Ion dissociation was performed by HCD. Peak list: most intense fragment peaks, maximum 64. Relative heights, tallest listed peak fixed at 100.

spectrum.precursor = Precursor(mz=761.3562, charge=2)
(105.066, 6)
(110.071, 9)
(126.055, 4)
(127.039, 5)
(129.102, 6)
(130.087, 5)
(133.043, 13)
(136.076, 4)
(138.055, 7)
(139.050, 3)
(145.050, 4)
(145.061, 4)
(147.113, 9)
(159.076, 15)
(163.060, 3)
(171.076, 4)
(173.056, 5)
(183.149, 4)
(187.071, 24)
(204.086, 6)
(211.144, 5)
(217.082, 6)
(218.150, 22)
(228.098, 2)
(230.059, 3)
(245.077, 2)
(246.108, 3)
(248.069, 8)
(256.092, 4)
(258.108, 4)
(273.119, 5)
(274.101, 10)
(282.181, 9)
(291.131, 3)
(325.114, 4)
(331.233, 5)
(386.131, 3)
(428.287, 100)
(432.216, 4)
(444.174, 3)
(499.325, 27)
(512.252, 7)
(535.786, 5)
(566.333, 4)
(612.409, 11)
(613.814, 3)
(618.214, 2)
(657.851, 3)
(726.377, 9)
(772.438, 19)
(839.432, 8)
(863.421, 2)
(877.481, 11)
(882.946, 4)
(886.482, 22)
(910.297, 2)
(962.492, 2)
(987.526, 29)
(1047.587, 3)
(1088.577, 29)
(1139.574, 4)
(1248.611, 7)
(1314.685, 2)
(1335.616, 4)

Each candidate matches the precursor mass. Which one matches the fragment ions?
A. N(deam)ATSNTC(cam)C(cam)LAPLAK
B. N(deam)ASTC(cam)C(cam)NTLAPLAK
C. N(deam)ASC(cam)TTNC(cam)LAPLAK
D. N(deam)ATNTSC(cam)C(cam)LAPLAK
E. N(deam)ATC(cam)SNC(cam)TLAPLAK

The answer is N(deam)ASC(cam)TTNC(cam)LAPLAK, option C. Match counts for b and y ions: 10 for A, 12 for B, 14 for C, 10 for D and 10 for E.

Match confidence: 0.99
Fragment assignments:
* 428.287 = y4
* 987.526 = y9
* 1088.577 = y10
* 499.325 = y5
* 187.071 = b2
* 218.150 = y2
* 886.482 = y8
* 772.438 = y7
* 159.076 = a2
* 133.043 = imm C(cam)
* 612.409 = y6
* 274.101 = b3
* 147.113 = y1
* 282.181 = int(LAP)
* 248.069 = int(SC(cam))
* 1248.611 = y11
* 129.102 = y1-18
* 211.144 = int(PL)
* 331.233 = y3
* 130.087 = y1-17
* 535.786 = y10-18^2+
* 256.092 = b3-18
* 183.149 = int(PL-28)
* 246.108 = a3
* 230.059 = int(SC(cam)-18)
* 910.297 = b8
* 618.214 = b6-18